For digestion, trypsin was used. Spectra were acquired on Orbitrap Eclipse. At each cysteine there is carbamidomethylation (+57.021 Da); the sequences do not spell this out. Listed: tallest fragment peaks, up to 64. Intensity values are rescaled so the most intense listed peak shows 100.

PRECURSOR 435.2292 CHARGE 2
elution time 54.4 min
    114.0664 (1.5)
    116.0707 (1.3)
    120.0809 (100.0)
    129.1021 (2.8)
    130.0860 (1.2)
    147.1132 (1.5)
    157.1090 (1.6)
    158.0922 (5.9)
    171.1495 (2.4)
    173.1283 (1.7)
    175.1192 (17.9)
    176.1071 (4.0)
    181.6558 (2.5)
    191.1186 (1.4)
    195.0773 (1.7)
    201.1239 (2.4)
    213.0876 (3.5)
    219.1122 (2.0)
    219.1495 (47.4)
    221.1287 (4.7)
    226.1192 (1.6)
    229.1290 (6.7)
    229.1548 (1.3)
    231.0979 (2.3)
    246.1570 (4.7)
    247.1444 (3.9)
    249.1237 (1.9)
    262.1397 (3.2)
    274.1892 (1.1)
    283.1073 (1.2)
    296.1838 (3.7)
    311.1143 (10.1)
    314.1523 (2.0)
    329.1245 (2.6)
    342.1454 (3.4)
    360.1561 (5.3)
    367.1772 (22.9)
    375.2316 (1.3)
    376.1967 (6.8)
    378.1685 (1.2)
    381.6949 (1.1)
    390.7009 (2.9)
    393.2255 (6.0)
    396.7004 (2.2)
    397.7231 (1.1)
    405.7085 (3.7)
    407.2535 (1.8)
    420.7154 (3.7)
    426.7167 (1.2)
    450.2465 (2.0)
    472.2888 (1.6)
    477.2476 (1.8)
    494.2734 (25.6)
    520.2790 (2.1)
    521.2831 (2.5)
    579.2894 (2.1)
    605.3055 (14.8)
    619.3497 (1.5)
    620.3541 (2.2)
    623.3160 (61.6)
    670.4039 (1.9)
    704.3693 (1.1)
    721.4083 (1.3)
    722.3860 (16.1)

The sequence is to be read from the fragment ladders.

For precursor m/z 435.2292 and charge 2+: neutral mass 868.444 Da.

y ladder, read from the C-terminal end, beginning with water plus a proton (19.018):
y1 175.1192: +156.1014 = R
y2 246.1570: +71.0378 = A
y3 393.2255: +147.0685 = F
y4 494.2734: +101.0479 = T
y5 623.3160: +129.0426 = E
y6 722.3860: +99.0700 = V
MH+ exceeds the last y ion by 147.07, corresponding to F

The matched peptide reads FVETFAR and has a calculated mass of 868.444 Da.

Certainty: confident, 99%
Matched peaks: imm(F) = 120.0809, y1-H2O = 157.1090, y1-NH3 = 158.0922, y1 = 175.1192, internal-FA-CO = 191.1186, internal-ET-H2O = 213.0876, internal-FA = 219.1122, a2 = 219.1495, internal-TF-CO = 221.1287, internal-ET = 231.0979, y2 = 246.1570, b2 = 247.1444, internal-TF = 249.1237, internal-ETF-H2O = 360.1561, y3-NH3 = 376.1967, internal-ETF = 378.1685, y3 = 393.2255, parent-NH3++ = 426.7167, y4-NH3 = 477.2476, y4 = 494.2734, y5-H2O = 605.3055, y5 = 623.3160, y6-H2O = 704.3693, y6 = 722.3860